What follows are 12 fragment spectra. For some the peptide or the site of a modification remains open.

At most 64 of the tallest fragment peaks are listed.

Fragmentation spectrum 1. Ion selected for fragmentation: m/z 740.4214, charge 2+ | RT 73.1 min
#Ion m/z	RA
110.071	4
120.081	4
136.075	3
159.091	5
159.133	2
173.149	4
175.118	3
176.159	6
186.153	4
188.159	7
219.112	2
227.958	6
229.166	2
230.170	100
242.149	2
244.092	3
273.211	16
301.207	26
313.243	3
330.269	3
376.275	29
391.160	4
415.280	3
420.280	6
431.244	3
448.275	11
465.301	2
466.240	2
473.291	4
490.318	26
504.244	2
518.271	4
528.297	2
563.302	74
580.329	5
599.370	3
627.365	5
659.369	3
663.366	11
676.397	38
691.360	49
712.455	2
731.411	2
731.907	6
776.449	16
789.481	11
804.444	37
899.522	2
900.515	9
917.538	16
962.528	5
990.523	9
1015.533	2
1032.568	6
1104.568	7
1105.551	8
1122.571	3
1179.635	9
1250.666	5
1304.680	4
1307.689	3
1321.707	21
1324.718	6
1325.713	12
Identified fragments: 376.275 y_1 +K(tmt), 490.318 y_2 +N, 676.397 y_3 +W, 789.481 y_4 +I, 917.538 y_5 +Q, 1032.568 y_6 +D, 1179.635 y_7 +F, 301.207 b_1 +(tmt)-A, 448.275 b_2 +F, 563.302 b_3 +D, 691.360 b_4 +Q, 804.444 b_5 +I, 990.523 b_6 +W, 1104.568 b_7 +N, 473.291 y_2-NH3, 659.369 y_3-NH3, 900.515 y_5-NH3, 1015.533 y_6-NH3, 273.211 a_1, 420.280 a_2, 663.366 a_4, 776.449 a_5, 962.528 a_6, 731.411 precursor-H2O(2+), 731.907 precursor-NH3(2+), 242.149 int QI, 244.092 int DQ, 391.160 int FDQ, 504.244 int FDQI, 120.081 Imm-F, 159.091 Imm-W, 230.170 whole tag
Possible sequences: {"(tmt)-AFDQIWNK(tmt)": "high, 99%"}
Precursor error: -0.3 ppm
Neutral mass: 1478.828 Da

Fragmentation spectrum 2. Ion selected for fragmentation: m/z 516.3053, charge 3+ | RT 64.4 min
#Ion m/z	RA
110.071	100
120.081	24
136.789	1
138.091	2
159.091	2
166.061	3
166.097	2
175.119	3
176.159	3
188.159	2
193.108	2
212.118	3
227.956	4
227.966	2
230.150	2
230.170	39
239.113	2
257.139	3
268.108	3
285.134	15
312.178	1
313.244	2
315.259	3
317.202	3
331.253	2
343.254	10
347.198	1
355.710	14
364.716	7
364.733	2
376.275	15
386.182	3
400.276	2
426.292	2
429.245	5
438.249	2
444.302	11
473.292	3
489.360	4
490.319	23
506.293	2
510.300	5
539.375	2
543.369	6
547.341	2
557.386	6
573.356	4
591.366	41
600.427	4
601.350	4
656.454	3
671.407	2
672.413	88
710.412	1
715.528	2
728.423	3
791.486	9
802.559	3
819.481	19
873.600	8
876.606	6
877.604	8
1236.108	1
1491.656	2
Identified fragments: 376.275 y_1 +K(tmt), 490.319 y_2 +N, 591.366 y_3 +T, 728.423 y_4 +H, 364.716 y_4(2+), 438.249 y_5(2+) +F, 343.254 b_1 +(tmt)-L, 444.302 b_2 +T, 557.386 b_3 +L, 672.413 b_4 +D, 819.481 b_5 +F, 473.292 y_2-NH3, 573.356 y_3-H2O, 710.412 y_4-H2O, 355.710 y_4-H2O(2+), 429.245 y_5-H2O(2+), 426.292 b_2-H2O, 539.375 b_3-H2O, 315.259 a_1, 791.486 a_5, 510.300 precursor-H2O(3+), 239.113 int HT, 257.139 int FH-CO, 285.134 int FH, 386.182 int FHT, 110.071 Imm-H, 120.081 Imm-F, 230.170 whole tag
Possible sequences: {"(tmt)-LTLDFHTNK(tmt)": "high, 99%"}
Precursor error: +1.3 ppm
Protein: Small ribosomal subunit protein eS17 (RpS17, P17704)
Neutral mass: 1545.894 Da

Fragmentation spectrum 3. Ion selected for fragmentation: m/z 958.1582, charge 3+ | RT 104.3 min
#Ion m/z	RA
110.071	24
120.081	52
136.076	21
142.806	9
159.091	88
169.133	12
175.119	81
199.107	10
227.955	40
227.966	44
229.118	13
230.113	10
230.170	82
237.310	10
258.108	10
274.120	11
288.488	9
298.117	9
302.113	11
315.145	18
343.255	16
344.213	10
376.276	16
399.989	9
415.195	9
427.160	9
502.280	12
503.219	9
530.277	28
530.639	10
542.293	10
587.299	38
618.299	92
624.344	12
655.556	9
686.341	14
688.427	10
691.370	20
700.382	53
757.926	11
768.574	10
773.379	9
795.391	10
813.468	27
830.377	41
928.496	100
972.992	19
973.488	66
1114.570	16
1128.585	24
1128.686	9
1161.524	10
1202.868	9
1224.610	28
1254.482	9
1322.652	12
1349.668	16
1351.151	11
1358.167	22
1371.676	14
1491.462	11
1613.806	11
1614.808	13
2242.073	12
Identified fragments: 175.119 y_1 +R, 618.299 y_4 +WQE, 830.377 y_6 +PD, 972.992 y_15(2+), 344.213 b_1 +(tmt)-N, 530.277 b_3 +GE, 587.299 b_4 +G, 700.382 b_5 +L, 813.468 b_6 +I, 928.496 b_7 +D, 1114.570 b_8 +W, 1371.676 b_10 +QE, 1349.668 b_21(2+), 415.195 y_3-NH3, 1224.610 b_9-H2O, 1613.806 b_12-H2O, 1614.808 b_12-NH3, 502.280 a_3, 229.118 int ID, 230.113 int QE-CO, 258.108 int QE, 274.120 int DW-CO, 302.113 int DW, 315.145 int WQ, 120.081 Imm-F, 159.091 Imm-W, 230.170 whole tag
Possible sequences: {"(tmt)-NGEGLIDWQEFIAALRPDWQER": "high, 99%"}
Precursor error: +0.7 ppm
Protein: Short stop, isoform H (shot, A1Z9J3)
Neutral mass: 2871.453 Da

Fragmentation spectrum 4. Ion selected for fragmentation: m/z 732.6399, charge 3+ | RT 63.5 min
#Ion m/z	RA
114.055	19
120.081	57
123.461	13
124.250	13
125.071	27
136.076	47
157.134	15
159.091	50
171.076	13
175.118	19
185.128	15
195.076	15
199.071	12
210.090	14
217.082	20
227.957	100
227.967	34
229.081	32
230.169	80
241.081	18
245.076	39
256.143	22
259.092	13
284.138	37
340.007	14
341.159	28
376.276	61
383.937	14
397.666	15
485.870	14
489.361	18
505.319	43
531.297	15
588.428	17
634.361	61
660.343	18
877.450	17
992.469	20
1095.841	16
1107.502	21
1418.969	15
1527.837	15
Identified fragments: 376.276 y_1 +K(tmt), 505.319 y_2 +E, 634.361 y_3 +E, 877.450 y_6 +GGE, 992.469 y_7 +D, 1107.502 y_8 +D, 114.055 b_1 +(ac)-A, 229.081 b_2 +D, 341.159 int PWG, 120.081 Imm-F, 159.091 Imm-W, 230.169 whole tag
Possible sequences: {"(ac)-ADEEDPWGFDDGGEEEK(tmt)": "high, 99%"}
Precursor error: -1.8 ppm
Protein: Flightin (fln, P35554)
Neutral mass: 2194.898 Da

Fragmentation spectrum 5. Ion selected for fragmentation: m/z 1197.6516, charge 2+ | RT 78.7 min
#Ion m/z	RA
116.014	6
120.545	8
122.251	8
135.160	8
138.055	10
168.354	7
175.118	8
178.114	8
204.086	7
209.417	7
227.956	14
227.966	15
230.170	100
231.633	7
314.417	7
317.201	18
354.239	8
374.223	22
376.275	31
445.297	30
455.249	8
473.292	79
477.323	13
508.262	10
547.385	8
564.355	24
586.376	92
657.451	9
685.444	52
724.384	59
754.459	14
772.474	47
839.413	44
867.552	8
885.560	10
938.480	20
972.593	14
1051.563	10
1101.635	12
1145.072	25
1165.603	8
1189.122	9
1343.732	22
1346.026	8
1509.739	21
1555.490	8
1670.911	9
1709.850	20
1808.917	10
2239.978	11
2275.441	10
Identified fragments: 376.275 y_1 +K(tmt), 477.323 y_2 +T, 564.355 y_3 +S, 724.384 y_4 +C(cam), 839.413 y_5 +D, 938.480 y_6 +V, 1051.563 y_7 +L, 1165.603 y_8 +N, 1509.739 y_11 +SEQ, 1709.850 y_13 +SL, 1808.917 y_14 +V, 317.201 b_1 +(tmt)-S, 374.223 b_2 +G, 473.292 b_3 +V, 586.376 b_4 +L, 685.444 b_5 +V, 772.474 b_6 +S, 885.560 b_7 +L, 972.593 b_8 +S, 1101.635 b_9 +E, 1343.732 b_11 +QN, 1670.911 b_14 +LVD, 754.459 b_6-H2O, 867.552 b_7-H2O, 445.297 a_3, 657.451 a_5, 230.170 whole tag
Possible sequences: {"(tmt)-SGVLVSLSEQNLVDC(cam)STK(tmt)": "high, 99%"}
Precursor error: +0.4 ppm
Neutral mass: 2393.289 Da

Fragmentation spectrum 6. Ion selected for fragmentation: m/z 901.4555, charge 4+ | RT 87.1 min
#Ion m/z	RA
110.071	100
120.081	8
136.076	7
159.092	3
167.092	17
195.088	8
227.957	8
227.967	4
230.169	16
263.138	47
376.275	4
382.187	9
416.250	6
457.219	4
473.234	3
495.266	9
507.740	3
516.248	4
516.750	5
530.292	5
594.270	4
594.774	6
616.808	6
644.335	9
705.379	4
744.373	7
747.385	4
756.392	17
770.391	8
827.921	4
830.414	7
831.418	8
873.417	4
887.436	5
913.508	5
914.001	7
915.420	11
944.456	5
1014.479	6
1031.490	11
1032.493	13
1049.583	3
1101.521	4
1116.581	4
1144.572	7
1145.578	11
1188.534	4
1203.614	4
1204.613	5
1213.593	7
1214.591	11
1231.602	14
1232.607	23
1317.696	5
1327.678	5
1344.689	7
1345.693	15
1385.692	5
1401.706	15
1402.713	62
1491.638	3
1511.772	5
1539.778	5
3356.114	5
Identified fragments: 915.420 y_7, 1014.479 y_8 +V, 507.740 y_8(2+), 1101.521 y_9 +S, 705.379 b_5, 1203.614 b_10, 770.391 y_13-H2O(2+), 120.081 Imm-F, 136.076 Imm-Y, 230.169 whole tag, 1204.613 b_10+i
Possible sequences: {"(tmt)-VDFGGVNAVDSSAQLLSGVQTVQSVPTSEYYR": "low, 60%", "anything else": "low, 40%"}
Neutral mass: 3601.793 Da

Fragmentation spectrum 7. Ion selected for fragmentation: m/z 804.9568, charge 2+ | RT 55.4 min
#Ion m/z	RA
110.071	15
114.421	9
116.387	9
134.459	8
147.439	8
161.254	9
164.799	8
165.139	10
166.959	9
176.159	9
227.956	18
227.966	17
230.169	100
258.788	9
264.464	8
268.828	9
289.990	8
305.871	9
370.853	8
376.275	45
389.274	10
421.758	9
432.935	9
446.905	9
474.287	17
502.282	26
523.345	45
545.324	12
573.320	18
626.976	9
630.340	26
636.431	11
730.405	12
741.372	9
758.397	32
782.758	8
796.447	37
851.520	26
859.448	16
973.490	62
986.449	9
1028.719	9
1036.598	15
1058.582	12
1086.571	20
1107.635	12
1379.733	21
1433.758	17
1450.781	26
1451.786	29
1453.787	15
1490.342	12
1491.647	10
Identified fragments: 376.275 y_1 +K(tmt), 523.345 y_2 +F, 636.431 y_3 +I, 851.520 y_5 +TN, 1036.598 y_7 +GQ, 1107.635 y_8 +A, 502.282 b_3 +(tmt)-GTN, 573.320 b_4 +A, 630.340 b_5 +G, 758.397 b_6 +Q, 859.448 b_7 +T, 973.490 b_8 +N, 1086.571 b_9 +I, 741.372 b_6-NH3, 474.287 a_3, 545.324 a_4, 730.405 a_6, 1058.582 a_9, 796.447 precursor-NH3(2+), 230.169 whole tag
Possible sequences: {"(tmt)-GTNAGQTNIFK(tmt)": "high, 99%"}
Precursor error: -2.9 ppm
Protein: RNA helicase (Mtr4, Q9Y134)
Neutral mass: 1607.899 Da

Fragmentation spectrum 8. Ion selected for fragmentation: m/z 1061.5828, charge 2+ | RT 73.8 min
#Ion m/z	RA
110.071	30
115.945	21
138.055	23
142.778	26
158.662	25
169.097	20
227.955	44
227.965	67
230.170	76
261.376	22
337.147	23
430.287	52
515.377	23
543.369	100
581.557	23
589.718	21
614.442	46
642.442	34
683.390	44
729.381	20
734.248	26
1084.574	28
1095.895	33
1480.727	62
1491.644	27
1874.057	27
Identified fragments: 683.390 y_4, 1084.574 y_7 +C(cam)QL, 1480.727 y_11, 430.287 b_2 +(tmt)-LS, 543.369 b_3 +L, 642.442 b_4 +V, 515.377 a_3, 614.442 a_4, 230.170 whole tag
Possible sequences: {"(tmt)-LSLVPSPDC(cam)QLSYGK(tmt)": "fairly high, 90%"}
Precursor error: -1.7 ppm
Protein: Chorion peroxidase (Pxt, Q9VEG6)
Neutral mass: 2121.151 Da

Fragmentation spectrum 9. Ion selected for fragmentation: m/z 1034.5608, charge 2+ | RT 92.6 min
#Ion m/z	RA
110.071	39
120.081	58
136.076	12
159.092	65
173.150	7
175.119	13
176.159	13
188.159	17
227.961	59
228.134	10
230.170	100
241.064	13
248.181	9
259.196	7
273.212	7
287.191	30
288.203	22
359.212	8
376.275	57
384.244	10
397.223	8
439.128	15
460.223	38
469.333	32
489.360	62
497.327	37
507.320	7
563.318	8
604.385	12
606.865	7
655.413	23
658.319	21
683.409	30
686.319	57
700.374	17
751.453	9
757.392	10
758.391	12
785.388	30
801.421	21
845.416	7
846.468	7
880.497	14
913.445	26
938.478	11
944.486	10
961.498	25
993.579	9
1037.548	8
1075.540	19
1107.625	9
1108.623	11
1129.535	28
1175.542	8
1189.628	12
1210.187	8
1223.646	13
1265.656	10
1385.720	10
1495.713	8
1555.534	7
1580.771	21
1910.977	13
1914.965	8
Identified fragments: 376.275 y_1 +K(tmt), 489.360 y_2 +L, 604.385 y_3 +D, 751.453 y_4 +F, 880.497 y_5 +E, 993.579 y_6 +I, 1107.625 y_7 +N, 1385.720 y_9 +YD, 287.191 b_1 +(tmt)-G, 384.244 b_2 +P, 497.327 b_3 +L, 683.409 b_4 +W, 846.468 b_5 +Y, 961.498 b_6 +D, 1075.540 b_7 +N, 259.196 a_1, 469.333 a_3, 655.413 a_4, 397.223 int PLW, 120.081 Imm-F, 136.076 Imm-Y, 159.092 Imm-W, 230.170 whole tag, 1108.623 y_7+i
Possible sequences: {"(tmt)-GPLWYDNIEFDLK(tmt)": "high, 99%"}
Precursor error: -0.6 ppm
Protein: RE68558p (CT7856, Q9V4B8)
Neutral mass: 2067.107 Da

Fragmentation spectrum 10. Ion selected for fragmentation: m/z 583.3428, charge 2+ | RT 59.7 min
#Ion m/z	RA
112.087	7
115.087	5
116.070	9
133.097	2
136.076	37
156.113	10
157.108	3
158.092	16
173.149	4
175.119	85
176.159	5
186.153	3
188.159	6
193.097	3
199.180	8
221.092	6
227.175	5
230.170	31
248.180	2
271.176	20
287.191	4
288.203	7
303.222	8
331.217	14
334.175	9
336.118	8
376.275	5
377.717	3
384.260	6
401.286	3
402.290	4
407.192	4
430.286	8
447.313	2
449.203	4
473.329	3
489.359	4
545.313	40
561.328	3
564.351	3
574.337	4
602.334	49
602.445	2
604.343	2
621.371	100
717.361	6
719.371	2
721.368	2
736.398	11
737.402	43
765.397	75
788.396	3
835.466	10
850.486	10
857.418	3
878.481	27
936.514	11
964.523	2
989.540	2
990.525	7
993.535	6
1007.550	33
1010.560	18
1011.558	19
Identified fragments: 175.119 y_1 +R, 288.203 y_2 +L, 401.286 y_3 +L, 564.351 y_4 +Y, 621.371 y_5 +G, 736.398 y_6 +D, 835.466 y_7 +V, 331.217 b_1 +(tmt)-T, 430.286 b_2 +V, 545.313 b_3 +D, 602.334 b_4 +G, 765.397 b_5 +Y, 878.481 b_6 +L, 157.108 y_1-H2O, 158.092 y_1-NH3, 271.176 y_2-NH3, 384.260 y_3-NH3, 604.343 y_5-NH3, 719.371 y_6-NH3, 303.222 a_1, 402.290 a_2, 737.402 a_5, 850.486 a_6, 574.337 precursor-H2O(2+), 193.097 int GY-CO, 199.180 int LL-CO, 221.092 int GY, 227.175 int LL, 334.175 int GYL, 336.118 int DGY, 449.203 int DGYL, 112.087 Imm-R-NH3, 136.076 Imm-Y, 230.170 whole tag
Possible sequences: {"(tmt)-TVDGYLLR": "high, 99%"}
Precursor error: +0.4 ppm
Protein: Small ribosomal subunit protein eS1 (RpS3A, P55830)
Neutral mass: 1164.671 Da

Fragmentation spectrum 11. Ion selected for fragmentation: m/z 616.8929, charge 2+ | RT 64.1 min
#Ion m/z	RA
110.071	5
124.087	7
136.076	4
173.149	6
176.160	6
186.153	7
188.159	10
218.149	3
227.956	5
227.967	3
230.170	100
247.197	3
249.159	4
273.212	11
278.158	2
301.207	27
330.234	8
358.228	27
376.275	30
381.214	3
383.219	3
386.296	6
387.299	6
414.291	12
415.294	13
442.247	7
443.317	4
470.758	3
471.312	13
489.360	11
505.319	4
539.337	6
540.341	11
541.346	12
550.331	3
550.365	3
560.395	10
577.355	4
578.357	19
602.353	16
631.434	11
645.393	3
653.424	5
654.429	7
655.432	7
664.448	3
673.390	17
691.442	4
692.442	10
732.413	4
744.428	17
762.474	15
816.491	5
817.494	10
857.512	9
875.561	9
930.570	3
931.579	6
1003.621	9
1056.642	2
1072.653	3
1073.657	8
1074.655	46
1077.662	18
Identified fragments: 376.275 y_1 +K(tmt), 489.360 y_2 +L, 560.395 y_3 +A, 631.434 y_4 +A, 762.474 y_5 +M, 875.561 y_6 +I, 358.228 b_1 +(tmt)-Q, 471.312 b_2 +I, 602.353 b_3 +M, 673.390 b_4 +A, 744.428 b_5 +A, 857.512 b_6 +L, 330.234 a_1, 443.317 a_2, 645.393 a_4, 230.170 whole tag
Possible sequences: {"(tmt)-QIMAALK(tmt)": "high, 99%"}
Precursor error: -1.3 ppm
Protein: Isoleucine--tRNA ligase, cytoplasmic (IleRS, Q8MSW0)
Neutral mass: 1231.771 Da

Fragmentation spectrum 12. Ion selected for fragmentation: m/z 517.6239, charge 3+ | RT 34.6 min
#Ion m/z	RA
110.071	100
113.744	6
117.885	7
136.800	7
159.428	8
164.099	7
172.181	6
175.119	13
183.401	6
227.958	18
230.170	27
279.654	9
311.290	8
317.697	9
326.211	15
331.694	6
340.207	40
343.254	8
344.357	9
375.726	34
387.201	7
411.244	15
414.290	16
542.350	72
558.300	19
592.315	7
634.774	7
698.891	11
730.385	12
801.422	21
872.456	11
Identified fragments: 175.119 y_1 +R, 558.300 y_5, 279.654 y_5(2+), 730.385 y_7 +AT, 801.422 y_8 +A, 872.456 y_9 +A, 343.254 b_1 +(tmt)-L, 414.290 b_2 +A, 542.350 b_3 +Q, 340.207 b_4(2+) +H, 375.726 b_5(2+) +A, 411.244 b_6(2+) +A, 387.201 y_3-NH3, 331.694 b_4-NH3(2+), 110.071 Imm-H, 230.170 whole tag
Possible sequences: {"(tmt)-LAQHAAATPGQTR": "high, 99%"}
Precursor error: -1.9 ppm
Protein: LD45221p (mi, Q9W1N8)
Neutral mass: 1549.850 Da

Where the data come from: Sampled organism(s): Drosophila melanogaster. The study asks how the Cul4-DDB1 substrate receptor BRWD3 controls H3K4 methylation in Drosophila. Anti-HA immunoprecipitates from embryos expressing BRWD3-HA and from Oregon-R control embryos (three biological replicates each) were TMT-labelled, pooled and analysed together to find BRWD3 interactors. The peptides result from digestion with trypsin. Recorded with HCD fragmentation (instrument: Orbitrap Fusion).